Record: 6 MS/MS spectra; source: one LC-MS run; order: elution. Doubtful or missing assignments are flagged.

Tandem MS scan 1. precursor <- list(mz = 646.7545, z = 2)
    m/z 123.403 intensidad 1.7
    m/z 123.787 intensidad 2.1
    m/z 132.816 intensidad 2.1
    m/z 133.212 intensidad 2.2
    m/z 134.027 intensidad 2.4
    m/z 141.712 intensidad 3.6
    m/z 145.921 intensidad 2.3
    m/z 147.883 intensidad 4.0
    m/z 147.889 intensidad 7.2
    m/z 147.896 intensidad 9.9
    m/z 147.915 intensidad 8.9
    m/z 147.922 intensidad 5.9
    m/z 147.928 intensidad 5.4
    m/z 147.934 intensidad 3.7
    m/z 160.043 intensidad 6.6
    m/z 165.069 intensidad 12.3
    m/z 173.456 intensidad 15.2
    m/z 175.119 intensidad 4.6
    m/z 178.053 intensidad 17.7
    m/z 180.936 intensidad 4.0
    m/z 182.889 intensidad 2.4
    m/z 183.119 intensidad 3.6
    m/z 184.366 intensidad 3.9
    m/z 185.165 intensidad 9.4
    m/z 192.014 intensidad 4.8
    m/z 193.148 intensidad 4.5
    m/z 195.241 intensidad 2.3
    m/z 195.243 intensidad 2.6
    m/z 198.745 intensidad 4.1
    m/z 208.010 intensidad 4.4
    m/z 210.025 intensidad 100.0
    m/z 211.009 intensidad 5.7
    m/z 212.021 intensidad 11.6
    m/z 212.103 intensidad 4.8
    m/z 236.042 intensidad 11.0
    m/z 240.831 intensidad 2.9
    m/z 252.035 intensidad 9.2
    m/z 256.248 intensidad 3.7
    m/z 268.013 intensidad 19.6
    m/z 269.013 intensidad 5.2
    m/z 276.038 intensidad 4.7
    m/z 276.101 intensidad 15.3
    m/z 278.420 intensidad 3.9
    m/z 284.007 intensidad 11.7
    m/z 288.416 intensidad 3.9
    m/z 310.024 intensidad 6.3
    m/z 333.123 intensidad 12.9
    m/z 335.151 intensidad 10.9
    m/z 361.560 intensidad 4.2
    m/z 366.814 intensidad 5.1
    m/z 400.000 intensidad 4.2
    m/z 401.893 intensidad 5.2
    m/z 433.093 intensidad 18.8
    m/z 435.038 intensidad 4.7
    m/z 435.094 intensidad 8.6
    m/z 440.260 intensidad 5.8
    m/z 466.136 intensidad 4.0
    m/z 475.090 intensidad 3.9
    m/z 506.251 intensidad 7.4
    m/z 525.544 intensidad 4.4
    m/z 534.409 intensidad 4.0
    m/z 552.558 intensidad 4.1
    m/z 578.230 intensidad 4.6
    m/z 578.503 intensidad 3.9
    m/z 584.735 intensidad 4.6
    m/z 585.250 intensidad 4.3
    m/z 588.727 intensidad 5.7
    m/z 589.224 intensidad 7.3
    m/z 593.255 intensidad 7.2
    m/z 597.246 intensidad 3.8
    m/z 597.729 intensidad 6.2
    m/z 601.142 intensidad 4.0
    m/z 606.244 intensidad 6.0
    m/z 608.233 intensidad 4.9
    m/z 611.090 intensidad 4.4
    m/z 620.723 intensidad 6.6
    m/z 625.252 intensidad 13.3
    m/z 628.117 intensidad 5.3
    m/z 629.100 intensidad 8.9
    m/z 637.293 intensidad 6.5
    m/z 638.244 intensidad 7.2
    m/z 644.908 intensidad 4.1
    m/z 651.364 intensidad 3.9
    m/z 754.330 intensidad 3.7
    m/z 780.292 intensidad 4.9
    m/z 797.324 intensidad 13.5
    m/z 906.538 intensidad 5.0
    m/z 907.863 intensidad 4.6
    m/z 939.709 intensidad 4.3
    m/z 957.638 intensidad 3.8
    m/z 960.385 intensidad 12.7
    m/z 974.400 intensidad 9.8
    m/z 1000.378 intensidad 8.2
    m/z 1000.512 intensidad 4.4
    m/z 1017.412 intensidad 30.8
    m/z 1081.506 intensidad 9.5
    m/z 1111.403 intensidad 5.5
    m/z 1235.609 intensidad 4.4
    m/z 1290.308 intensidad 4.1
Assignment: not identified

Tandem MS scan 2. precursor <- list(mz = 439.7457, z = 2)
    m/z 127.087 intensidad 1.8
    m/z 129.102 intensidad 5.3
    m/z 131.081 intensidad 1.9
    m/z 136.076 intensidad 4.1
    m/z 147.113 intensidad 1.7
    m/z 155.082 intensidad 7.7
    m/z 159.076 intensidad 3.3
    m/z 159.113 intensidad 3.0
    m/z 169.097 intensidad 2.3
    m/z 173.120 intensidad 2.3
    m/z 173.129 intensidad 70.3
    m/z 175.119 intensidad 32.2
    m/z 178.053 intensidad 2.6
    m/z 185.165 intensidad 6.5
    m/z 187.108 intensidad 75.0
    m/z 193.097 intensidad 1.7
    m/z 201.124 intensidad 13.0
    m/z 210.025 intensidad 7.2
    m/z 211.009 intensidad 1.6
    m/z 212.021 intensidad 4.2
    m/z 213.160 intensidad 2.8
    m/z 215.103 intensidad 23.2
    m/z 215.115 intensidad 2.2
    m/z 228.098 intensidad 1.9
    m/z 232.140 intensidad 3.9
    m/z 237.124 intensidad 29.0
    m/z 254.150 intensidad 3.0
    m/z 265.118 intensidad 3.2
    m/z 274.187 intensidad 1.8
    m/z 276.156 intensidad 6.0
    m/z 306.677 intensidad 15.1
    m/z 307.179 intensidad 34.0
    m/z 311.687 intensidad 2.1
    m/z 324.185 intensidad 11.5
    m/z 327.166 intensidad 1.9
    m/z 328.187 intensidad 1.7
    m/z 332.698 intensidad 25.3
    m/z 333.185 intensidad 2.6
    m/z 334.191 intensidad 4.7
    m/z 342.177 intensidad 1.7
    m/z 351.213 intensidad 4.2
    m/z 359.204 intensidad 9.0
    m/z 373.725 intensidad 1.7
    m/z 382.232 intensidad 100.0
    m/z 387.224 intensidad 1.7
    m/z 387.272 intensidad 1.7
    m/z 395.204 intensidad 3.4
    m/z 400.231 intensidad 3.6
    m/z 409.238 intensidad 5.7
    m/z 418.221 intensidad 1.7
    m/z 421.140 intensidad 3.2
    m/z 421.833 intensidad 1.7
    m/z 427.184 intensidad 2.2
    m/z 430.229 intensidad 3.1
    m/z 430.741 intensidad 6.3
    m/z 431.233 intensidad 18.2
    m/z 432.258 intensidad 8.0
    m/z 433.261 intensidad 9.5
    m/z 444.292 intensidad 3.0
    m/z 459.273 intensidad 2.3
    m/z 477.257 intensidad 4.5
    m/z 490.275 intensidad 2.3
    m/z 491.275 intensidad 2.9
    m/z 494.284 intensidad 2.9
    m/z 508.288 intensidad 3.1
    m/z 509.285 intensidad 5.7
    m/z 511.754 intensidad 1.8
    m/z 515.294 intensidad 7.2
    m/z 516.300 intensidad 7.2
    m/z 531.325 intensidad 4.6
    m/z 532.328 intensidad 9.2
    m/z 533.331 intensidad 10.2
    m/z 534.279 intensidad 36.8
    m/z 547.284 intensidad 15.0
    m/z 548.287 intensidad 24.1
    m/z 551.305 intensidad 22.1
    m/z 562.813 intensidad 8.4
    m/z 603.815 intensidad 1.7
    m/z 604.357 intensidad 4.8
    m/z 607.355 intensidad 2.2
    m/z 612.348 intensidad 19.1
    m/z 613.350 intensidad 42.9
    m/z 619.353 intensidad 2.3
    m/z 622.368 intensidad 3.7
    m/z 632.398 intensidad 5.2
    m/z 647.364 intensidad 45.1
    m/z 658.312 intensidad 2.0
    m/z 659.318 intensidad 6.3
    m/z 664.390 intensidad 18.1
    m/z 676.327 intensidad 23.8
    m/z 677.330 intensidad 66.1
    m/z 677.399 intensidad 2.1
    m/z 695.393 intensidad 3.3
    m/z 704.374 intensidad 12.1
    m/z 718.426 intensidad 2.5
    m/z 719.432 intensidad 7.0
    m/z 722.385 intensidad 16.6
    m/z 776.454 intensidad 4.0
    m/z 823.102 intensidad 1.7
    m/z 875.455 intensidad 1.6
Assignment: DVLGYRR, 65%
Annotated peaks: imm. Y = 136.076, y1 = 175.119, int VL-CO = 185.165, a2 = 187.108, int VL = 213.160, b2 = 215.103, y4++ = 276.156, y5-NH3++ = 324.185, b3 = 328.187, y5++ = 332.698, y6++ = 382.232, precursor-H2O++ = 430.741, precursor-NH3++ = 431.233, y3-NH3 = 477.257, int LGYR = 490.275, y3 = 494.284, y4-NH3 = 534.279, y4 = 551.305, y5-NH3 = 647.364, y5 = 664.390, b6 = 704.374

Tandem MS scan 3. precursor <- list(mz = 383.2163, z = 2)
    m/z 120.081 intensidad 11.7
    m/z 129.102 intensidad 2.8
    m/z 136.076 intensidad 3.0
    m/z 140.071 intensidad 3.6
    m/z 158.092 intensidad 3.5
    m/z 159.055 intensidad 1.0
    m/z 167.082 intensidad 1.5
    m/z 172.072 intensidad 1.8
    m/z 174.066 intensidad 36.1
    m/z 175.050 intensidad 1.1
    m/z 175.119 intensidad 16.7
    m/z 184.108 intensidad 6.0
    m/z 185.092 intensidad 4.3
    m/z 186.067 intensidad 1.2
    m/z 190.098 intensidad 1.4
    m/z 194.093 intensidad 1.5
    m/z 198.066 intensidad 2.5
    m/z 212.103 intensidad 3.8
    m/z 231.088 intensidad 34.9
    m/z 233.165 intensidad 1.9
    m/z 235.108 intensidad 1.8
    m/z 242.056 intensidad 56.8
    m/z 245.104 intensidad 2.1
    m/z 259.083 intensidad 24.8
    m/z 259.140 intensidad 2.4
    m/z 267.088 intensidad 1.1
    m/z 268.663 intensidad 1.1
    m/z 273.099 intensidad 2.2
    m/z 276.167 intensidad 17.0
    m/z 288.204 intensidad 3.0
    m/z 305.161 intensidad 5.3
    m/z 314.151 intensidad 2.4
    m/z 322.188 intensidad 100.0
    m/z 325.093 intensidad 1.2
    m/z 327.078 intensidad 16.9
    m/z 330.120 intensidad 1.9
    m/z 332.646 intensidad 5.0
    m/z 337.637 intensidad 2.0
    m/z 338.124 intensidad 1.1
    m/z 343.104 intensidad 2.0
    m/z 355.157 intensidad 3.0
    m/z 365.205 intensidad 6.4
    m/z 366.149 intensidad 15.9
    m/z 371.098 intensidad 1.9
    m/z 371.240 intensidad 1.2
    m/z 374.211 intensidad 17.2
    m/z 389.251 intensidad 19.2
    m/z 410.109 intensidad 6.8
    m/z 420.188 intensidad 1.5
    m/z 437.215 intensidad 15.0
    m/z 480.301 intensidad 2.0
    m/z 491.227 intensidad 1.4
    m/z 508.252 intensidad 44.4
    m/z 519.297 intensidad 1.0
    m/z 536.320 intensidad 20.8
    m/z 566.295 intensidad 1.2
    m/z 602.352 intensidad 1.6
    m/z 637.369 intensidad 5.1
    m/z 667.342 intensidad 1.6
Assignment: AASFTIR, 65%
Annotated peaks: imm. F = 120.081, y1-NH3 = 158.092, y1 = 175.119, b3-H2O = 212.103, y4++ = 268.663, y2 = 288.204, y3-H2O = 371.240, precursor-H2O++ = 374.211, y3 = 389.251, y4-NH3 = 519.297, y4 = 536.320

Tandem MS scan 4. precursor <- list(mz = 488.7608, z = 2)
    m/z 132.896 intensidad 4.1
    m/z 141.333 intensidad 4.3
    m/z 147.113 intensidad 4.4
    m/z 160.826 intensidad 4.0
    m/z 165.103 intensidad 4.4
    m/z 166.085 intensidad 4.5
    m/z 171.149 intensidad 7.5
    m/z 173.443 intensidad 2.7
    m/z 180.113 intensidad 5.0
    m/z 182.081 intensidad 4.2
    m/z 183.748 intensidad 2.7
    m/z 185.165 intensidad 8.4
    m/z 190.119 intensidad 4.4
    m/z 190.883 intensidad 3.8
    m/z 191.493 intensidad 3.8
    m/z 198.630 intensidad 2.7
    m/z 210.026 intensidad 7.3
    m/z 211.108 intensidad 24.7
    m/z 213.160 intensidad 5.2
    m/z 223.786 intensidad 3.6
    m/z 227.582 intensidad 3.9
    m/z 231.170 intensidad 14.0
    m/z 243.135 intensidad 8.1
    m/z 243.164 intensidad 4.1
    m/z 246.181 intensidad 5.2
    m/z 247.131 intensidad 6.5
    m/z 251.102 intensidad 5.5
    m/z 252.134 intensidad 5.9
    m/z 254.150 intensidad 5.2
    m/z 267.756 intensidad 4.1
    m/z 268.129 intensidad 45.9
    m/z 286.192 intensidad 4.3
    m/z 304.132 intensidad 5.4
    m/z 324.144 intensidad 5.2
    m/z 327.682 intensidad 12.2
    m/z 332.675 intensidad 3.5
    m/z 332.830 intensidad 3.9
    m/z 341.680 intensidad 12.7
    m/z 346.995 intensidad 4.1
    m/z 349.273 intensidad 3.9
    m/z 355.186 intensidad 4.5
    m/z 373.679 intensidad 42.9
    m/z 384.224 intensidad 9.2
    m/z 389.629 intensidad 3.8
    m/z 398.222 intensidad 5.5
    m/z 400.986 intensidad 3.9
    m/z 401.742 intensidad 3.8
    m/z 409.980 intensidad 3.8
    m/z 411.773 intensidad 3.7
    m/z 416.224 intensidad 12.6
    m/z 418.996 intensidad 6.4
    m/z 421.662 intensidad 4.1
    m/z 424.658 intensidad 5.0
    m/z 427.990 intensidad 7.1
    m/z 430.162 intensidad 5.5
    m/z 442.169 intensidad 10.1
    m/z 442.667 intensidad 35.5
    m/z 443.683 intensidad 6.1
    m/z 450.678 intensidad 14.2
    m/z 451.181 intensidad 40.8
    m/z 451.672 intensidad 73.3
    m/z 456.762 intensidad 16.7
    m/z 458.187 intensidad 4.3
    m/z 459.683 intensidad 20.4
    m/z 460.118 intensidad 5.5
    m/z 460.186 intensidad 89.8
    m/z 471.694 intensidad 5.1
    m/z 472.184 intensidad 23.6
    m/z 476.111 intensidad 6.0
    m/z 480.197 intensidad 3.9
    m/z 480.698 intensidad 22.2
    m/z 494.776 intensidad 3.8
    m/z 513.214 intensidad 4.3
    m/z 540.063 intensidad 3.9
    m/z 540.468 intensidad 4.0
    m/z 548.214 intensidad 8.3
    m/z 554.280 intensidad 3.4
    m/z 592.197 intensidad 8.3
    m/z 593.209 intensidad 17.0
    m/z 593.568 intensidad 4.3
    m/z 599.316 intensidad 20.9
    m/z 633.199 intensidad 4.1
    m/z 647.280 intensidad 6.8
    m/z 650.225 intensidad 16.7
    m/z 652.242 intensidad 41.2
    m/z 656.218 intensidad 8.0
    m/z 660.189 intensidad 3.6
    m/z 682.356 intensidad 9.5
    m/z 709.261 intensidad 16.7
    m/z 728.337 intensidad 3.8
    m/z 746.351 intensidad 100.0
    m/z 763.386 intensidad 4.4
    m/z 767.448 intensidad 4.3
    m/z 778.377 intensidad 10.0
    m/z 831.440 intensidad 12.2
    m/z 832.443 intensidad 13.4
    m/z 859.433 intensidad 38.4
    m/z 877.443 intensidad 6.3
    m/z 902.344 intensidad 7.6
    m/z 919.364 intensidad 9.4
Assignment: VVRDEM[+15.9949]LV, 75%
Annotated peaks: a2 = 171.149, y2-H2O = 213.160, y2 = 231.170, b6++ = 373.679, precursor-CH4SO++ = 456.762, int RDEM[+15.9949] = 548.214, b5 = 599.316, b6-CH4SO = 682.356, b6-H2O = 728.337, b6 = 746.351, y6 = 778.377, a7 = 831.440, b7 = 859.433, y7 = 877.443

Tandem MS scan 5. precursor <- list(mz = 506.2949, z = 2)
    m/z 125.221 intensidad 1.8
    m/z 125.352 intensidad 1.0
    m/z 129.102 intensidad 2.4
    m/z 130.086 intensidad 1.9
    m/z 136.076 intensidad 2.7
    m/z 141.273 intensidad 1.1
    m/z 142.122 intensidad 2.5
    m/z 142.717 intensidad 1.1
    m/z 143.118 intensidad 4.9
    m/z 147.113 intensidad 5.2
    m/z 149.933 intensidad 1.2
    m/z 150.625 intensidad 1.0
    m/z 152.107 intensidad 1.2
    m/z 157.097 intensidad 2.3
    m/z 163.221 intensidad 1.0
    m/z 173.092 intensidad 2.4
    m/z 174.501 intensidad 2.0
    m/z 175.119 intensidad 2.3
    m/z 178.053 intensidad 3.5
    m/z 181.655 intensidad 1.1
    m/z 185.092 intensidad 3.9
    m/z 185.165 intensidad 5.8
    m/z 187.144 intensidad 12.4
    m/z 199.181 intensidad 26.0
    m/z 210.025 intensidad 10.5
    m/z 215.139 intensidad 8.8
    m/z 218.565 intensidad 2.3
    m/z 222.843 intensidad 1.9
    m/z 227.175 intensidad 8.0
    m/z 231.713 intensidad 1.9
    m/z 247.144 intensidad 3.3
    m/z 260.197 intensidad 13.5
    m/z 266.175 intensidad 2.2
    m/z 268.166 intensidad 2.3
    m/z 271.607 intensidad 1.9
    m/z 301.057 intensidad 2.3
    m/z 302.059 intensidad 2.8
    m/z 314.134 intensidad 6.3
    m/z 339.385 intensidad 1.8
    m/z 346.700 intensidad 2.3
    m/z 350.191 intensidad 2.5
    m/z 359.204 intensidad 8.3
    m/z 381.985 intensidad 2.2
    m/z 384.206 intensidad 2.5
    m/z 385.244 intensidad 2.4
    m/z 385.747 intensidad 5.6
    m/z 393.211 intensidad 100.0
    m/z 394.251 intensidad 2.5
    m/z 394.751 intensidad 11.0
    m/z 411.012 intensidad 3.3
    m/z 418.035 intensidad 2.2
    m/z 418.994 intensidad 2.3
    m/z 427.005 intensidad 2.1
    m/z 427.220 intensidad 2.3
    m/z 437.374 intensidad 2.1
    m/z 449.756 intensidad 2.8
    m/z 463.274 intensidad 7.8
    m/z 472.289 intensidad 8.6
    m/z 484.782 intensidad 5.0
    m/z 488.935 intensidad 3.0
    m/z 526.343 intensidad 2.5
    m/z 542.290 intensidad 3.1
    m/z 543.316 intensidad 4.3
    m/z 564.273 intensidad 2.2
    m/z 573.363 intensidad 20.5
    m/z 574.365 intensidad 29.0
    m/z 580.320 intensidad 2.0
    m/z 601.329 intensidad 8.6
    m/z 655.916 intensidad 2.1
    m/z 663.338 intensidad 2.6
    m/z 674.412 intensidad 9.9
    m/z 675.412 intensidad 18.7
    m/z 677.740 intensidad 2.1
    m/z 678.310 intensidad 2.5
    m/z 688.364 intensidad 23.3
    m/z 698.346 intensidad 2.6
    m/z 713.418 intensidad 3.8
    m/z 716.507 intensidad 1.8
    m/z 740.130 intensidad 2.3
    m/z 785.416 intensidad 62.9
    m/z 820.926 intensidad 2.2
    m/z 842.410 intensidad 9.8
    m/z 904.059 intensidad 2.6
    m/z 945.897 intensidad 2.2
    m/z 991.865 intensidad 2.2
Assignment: ILPSEIPSR, 98%
Annotated peaks: int PS-CO = 157.097, y1 = 175.119, int PS = 185.092, a2 = 199.181, b2 = 227.175, int PSE = 314.134, y3 = 359.204, y7-H2O++ = 384.206, y7++ = 393.211, int LPSE = 427.220, y8++ = 449.756, y4 = 472.289, y5 = 601.329, y6 = 688.364, y7 = 785.416

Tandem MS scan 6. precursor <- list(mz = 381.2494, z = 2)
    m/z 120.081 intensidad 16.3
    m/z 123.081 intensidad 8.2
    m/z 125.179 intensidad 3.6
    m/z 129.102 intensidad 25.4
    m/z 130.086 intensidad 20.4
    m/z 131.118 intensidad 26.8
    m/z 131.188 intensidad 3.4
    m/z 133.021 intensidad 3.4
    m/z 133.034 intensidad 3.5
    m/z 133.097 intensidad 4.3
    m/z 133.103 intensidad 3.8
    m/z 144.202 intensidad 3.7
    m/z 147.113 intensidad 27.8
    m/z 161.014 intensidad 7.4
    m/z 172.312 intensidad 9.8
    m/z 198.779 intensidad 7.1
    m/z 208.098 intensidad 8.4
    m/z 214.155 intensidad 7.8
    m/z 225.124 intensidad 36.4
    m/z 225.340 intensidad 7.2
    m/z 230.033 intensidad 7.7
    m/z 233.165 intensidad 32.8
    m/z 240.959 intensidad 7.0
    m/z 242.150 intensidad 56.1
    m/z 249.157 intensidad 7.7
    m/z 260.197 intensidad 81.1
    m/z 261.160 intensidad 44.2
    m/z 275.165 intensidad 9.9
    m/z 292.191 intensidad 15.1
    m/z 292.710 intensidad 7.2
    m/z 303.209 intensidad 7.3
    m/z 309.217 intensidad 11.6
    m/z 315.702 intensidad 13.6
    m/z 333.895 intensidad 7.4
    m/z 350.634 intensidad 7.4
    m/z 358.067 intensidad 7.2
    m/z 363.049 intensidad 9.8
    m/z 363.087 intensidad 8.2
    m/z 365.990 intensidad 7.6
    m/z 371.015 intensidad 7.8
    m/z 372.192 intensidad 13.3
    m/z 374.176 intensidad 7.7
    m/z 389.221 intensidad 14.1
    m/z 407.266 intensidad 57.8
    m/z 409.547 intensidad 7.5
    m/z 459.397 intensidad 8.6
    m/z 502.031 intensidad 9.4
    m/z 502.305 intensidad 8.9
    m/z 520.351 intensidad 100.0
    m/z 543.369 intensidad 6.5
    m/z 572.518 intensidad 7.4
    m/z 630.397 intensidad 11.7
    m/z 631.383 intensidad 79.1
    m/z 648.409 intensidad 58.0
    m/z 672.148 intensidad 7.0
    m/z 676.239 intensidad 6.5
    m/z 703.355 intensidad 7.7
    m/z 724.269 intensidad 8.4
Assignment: GIAFLLK, 25% or IGAFLLK, 15%
Annotated peaks (best match): imm. F = 120.081, y1-H2O = 129.102, y1-NH3 = 130.086, y1 = 147.113, a3 = 214.155, b3 = 242.150, y2 = 260.197, b4 = 389.221, b5 = 502.305, y4 = 520.351

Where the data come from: Species: Dehalococcoides mccartyi CBDB1. Conditions of this sample: strain: CBDB1; material: cells; medium: carbonate-buffered synthetic medium with acetate, hydrogen and 1,2,3-trichlorobenzene. The proteins were cleaved with trypsin.